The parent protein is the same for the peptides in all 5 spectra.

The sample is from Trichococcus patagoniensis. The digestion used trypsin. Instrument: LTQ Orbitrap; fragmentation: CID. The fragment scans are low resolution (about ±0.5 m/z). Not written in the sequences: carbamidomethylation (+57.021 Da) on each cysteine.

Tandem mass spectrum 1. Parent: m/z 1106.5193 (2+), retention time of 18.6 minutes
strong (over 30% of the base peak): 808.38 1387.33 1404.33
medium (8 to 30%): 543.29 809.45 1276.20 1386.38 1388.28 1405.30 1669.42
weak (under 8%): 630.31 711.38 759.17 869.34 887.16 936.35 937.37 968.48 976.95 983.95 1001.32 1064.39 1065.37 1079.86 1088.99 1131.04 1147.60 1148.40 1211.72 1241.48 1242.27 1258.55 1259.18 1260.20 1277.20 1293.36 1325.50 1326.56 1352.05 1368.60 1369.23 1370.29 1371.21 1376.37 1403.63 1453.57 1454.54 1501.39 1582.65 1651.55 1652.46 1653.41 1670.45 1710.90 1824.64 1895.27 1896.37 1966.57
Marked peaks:
y5: 543.29
y7 +PA: 711.38
y8 +P: 808.38
y9 +Q: 936.35
y10 +Q: 1064.39
y12 +NF: 1325.50
y13 +Q: 1453.57
y17++: 976.95
b7: 887.16
b8 +N: 1001.32
b9 +F: 1148.40
b10 +Q: 1276.20
b11 +Q: 1404.33
b14 +PPA: 1669.42
b10-H2O: 1258.55
b10-NH3: 1259.18
b11-H2O: 1386.38
b11-NH3: 1387.33
b14-NH3: 1652.46
y8 isotope: 809.45
y9 isotope: 937.37
y10 isotope: 1065.37
b10-NH3 isotope: 1260.20
b10 isotope: 1277.20
y12 isotope: 1326.56
b11-NH3 isotope: 1388.28
b11 isotope: 1405.30
y13 isotope: 1454.54
b14-NH3 isotope: 1653.41
b14 isotope: 1670.45
Peptide call: MQQNQEQNFQQPPAPEAAR (confidence 99%)

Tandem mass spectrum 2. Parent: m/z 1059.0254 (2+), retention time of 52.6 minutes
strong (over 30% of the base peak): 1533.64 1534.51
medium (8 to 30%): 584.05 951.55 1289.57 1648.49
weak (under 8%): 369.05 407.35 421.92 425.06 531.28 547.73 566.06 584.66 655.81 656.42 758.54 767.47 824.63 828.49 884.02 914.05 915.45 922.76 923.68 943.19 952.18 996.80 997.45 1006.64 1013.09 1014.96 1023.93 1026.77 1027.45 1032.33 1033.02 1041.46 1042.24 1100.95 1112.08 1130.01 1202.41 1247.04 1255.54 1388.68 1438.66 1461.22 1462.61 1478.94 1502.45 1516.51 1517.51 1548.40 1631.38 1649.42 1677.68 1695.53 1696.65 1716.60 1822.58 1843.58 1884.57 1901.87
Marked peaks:
y5: 656.42
y10: 1202.41
y11 +S: 1289.57
y13 +PF: 1533.64
y13++: 767.47
y14 +D: 1648.49
y17 +GPV: 1901.87
y17++: 951.55
b6: 584.05
b9 +PFS: 915.45
b15: 1548.40
b16 +F: 1695.53
y13-NH3: 1516.51
b6-H2O: 566.06
b16-H2O: 1677.68
y13-NH3 isotope: 1517.51
y13 isotope: 1534.51
y14 isotope: 1649.42
Peptide call: SQGPVDPFSFGNLDSFFKK (confidence 99%)

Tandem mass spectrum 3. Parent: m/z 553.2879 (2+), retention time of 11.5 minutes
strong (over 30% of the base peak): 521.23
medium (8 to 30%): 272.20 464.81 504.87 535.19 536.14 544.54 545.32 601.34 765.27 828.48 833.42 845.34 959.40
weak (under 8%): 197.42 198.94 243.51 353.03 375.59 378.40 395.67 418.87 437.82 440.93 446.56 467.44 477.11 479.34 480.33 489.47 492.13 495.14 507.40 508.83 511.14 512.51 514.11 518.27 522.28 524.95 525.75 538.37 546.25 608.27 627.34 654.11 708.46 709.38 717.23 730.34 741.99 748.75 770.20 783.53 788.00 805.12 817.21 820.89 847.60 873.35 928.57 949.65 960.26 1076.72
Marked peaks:
y5: 601.34
y6 +E: 730.34
b8: 959.40
a4: 477.11
b7-NH3 or y7-NH3: 828.48
y7 or b7: 845.34
precursor-H2O++: 544.54
b8 isotope: 960.26
Peptide call: LM[Oxidation]DEIRANK (confidence 98%)

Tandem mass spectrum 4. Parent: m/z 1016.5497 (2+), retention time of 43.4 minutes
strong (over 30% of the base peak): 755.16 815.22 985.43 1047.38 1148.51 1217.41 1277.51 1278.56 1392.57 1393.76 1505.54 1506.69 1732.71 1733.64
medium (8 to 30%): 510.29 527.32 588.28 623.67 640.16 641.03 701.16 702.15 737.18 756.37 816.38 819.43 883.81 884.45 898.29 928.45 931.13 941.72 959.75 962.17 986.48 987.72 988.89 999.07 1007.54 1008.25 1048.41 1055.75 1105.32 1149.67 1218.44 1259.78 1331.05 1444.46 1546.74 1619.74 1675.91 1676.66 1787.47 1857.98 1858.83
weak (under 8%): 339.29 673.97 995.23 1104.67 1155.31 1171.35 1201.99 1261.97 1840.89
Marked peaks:
y5: 588.28
y6 +L: 701.16
y7 +N: 815.22
y8 +I: 928.45
y9 +G: 985.43
y10 +Y: 1148.51
y11 +E: 1277.51
y12 +D: 1392.57
y13 +L: 1505.54
y15 +GL: 1675.91
y16 +G: 1732.71
y17++ +K: 931.13
b7: 527.32
b8 +L: 640.16
b9 +D: 755.16
b11 +EY: 1047.38
b13 +GI: 1217.41
b15 +NL: 1444.46
b9-H2O: 737.18
b19-NH3: 1840.89
precursor-H2O++: 1007.54
b8 isotope: 641.03
y7 isotope: 816.38
y9 isotope: 986.48
b11 isotope: 1048.41
y10 isotope: 1149.67
b13 isotope: 1218.44
y11 isotope: 1278.56
y12 isotope: 1393.76
y16 isotope: 1733.64
Peptide call: GGGKGGLLDEYGINLTQLAR (confidence 99%)

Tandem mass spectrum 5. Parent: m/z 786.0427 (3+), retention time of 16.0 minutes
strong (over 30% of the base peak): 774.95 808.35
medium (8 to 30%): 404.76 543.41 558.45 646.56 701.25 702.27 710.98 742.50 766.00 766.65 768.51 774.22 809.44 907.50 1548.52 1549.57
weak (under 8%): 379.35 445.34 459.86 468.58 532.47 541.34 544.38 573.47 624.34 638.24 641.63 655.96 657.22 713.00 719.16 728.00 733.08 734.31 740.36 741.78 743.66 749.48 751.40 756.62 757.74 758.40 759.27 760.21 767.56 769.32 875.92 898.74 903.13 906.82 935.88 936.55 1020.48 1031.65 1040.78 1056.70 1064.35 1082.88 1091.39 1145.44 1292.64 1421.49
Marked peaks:
y5: 543.41
y8 +PPA: 808.35
y8++: 404.76
y9 +Q: 936.55
y10 +Q: 1064.35
b6: 774.22
b9 +EQN: 1145.44
b10 +F: 1292.64
b10++: 646.56
b11++ +Q: 710.98
b12 +Q: 1548.52
b12++: 774.95
b15++ +PPA: 907.50
b17++ +PE: 1020.48
b19++ +AA: 1091.39
b12-H2O++: 766.00
y5 isotope: 544.38
y8 isotope: 809.44
b12 isotope: 1549.57
Peptide call: KM[Oxidation]QQNQEQNFQQPPAPEAAR (confidence 99%)

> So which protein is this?
ATP-dependent Clp protease ATP-binding subunit ClpE (C8U37_10190, A0A2T5IR01).

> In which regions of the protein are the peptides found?
SQGPVDPFSFGNLDSFFKK (50-68), KMQQNQEQNFQQPPAPEAAR (68-87), MQQNQEQNFQQPPAPEAAR (69-87), GGGKGGLLDEYGINLTQLAR (91-110), LMDEIRANK (199-207).

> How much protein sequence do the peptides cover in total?
67 of 732 amino acid residues (9%).